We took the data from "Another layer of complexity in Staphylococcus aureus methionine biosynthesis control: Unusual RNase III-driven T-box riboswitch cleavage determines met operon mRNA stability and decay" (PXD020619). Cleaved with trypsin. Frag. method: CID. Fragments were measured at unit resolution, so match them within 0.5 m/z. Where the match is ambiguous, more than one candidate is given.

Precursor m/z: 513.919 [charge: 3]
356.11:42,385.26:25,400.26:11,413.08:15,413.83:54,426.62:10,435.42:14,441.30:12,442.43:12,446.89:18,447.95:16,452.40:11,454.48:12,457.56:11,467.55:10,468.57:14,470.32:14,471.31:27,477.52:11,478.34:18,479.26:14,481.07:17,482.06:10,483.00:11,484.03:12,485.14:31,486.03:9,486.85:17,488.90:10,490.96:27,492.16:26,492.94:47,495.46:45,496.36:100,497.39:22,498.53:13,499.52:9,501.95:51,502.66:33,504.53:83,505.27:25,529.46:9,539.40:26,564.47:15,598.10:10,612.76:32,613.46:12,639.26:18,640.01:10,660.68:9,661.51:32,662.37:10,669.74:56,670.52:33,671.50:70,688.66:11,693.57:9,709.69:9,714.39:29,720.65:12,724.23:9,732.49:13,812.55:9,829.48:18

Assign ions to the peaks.
y3 = 435.42, y4 = 564.47, y6^2 = 413.83, y7^2 = 471.31, y8^2 = 539.40, y9^2 = 612.76, y10^2 = 669.74, y11^3 = 485.14, b6 = 714.39, b7 = 829.48, b8^2 = 488.90

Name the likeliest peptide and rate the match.
SNNFK[+8.0142]DDFEK[+8.0142]NR[+10.0083]
Match confidence: firm